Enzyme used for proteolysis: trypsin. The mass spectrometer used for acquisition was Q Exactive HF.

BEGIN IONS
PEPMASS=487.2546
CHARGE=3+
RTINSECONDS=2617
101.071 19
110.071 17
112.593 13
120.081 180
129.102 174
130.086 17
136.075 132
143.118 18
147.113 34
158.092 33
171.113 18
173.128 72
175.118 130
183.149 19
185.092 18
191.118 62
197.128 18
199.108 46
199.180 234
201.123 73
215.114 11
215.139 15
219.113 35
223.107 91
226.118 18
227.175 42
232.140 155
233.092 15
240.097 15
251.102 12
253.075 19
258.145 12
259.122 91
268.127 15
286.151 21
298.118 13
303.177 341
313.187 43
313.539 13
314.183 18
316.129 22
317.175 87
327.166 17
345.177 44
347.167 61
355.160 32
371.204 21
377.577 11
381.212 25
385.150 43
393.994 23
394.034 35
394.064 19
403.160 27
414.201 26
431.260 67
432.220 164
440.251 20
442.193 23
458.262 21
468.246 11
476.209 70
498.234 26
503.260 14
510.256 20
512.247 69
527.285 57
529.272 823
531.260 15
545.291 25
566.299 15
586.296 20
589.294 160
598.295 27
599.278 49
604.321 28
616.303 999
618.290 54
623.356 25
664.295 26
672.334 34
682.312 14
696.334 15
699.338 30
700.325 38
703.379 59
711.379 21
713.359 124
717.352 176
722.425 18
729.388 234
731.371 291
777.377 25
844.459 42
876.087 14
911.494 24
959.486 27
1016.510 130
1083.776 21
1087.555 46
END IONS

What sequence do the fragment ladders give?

Taking the precursor at m/z 487.2546 with its charge of 3+, we get a neutral mass of 1458.742 Da.

y ions in order from the C-terminus, measured from water plus a proton (19.018):
y1 175.118: +156.100 = R
y2 303.177: +128.059 = Q
y3 432.220: +129.043 = E
y4 529.272: +97.052 = P
y5 616.303: +87.031 = S
y6 729.388: +113.085 = L/I
Interval from the last y ion to the full peptide (MH+): 730.36 = residues left unassigned

b fragments, read from the N-terminus, starting with one proton (1.007):
b ion 345.177: +344.170 = residues left unassigned
b ion 531.260: +186.083 = W
b ion 618.290: +87.030 = S
b ion 731.371: +113.081 = L/I
b ion 844.459: +113.088 = L/I

Combined: [344.170]WSLLSPEQR. These steps give only the mass of each gap. Mass does not tell L from I, so L stands for either.

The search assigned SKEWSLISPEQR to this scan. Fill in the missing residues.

344.170 Da is SKE, whose residues add up to 344.170.
The peptide's calculated mass is 1458.747 Da.

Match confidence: 0.99
Explained peaks:
* 101.071 = Imm-Q
* 158.092 = y1-NH3
* 173.128 = internal-SL-CO
* 175.118 = y1
* 185.092 = internal-SP
* 199.108 = b2-NH3
* 199.180 = internal-LI-CO
* 201.123 = internal-SL
* 227.175 = internal-LI
* 258.145 = internal-KE
* 286.151 = y2-NH3
* 298.118 = internal-EW-H2O
* 303.177 = y2
* 316.129 = internal-EW
* 327.166 = b3-H2O
* 345.177 = b3
* 355.160 = internal-PEQ
* 385.150 = internal-EWS-H2O
* 403.160 = internal-EWS
* 432.220 = y3
* 442.193 = internal-SPEQ
* 503.260 = a4
* 512.247 = y4-NH3
* 529.272 = y4
* 531.260 = b4
* 598.295 = y5-H2O
* 599.278 = y5-NH3
* 616.303 = y5
* 618.290 = b5
* 703.379 = a6
* 711.379 = y6-H2O
* 713.359 = b6-H2O
* 729.388 = y6
* 731.371 = b6
* 844.459 = b7
* 911.494 = y8-H2O